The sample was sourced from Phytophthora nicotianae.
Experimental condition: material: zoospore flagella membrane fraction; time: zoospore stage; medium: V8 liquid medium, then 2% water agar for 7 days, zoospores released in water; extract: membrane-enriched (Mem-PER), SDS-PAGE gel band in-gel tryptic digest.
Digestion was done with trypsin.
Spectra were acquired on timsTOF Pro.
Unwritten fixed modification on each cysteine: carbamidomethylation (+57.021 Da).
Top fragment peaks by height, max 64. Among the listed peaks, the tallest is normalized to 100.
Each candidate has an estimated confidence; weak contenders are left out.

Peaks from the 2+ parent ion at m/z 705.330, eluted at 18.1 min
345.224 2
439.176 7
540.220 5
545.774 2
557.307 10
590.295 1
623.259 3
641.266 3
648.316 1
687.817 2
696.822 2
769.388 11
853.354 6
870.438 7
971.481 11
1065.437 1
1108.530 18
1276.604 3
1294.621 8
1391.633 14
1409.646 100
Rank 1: DWHTTPDPDGIR - secure, 99%
Mods: none
Molecular formula: C61H88N18O21
Monoisotopic mass: 1408.6371 Da
Share of listed intensity explained: 91%
Stretches of unproven order: P6-D7, P8-D9, G10-R12
What each peak is:
ion	m/z
y3	345.224
b3	439.176
b4	540.220
y10-H2O++	545.774
y5	557.307
b5-H2O	623.259
b5	641.266
prec-NH3++	696.822
y7	769.388
b7	853.354
y8	870.438
y9	971.481
b9	1065.437
y10	1108.530
y11-H2O	1276.604
y11	1294.621
prec	1409.646